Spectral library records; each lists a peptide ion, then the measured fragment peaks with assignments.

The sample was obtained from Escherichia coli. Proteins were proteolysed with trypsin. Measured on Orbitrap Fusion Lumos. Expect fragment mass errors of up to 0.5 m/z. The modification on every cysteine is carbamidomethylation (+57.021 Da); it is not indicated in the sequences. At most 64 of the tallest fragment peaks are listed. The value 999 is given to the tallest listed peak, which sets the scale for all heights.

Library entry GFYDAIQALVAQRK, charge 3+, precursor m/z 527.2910
  177.09	999 "a2"
  136.08	868 "imm Y"
  785.41	695 "y7"
  913.49	532 "y8"
  279.10	431
  350.16	410 "b3-H2O"
  601.36	342 "y5"
  502.27	327 "y4"
  714.45	309 "y6"
  786.48	262 "y7 isotope"
  157.14	224
  914.41	218 "y8 isotope"
  175.07	182
  313.10	152
  205.09	152 "b2"
  499.27	148
  896.51	136 "y8-NH3"
  414.18	130 "y3-NH3"
  657.33	129
  485.19	126
  242.19	124 "b4++"
  715.37	123 "y6 isotope"
  200.11	121
  251.09	118
  586.31	114
  300.19	111
  185.03	109
  417.16	101
  945.47	99
  178.07	99
  768.36	98
  456.18	96
  187.03	95 "b2-H2O"
  159.01	95
  137.07	94
  431.23	88 "y3"
  428.18	88
  448.51	87
  767.39	86
  374.21	85
  399.09	84
  396.26	84
  410.19	80
  272.12	79
  183.21	77
  602.30	77 "y5 isotope"
  225.18	77
  283.19	77
  457.67	76
  303.20	75 "y2"
  280.04	75
  397.20	73
  510.01	73
  147.09	73 "y1"
  351.17	72 "b3-H2O isotope"
  371.11	70
  449.09	69
  284.12	68
  314.14	68
  268.09	68
  315.16	65
  1026.60	64 "y9"
  286.14	64 "y2-NH3"
  197.14	63
Certainty: 0.99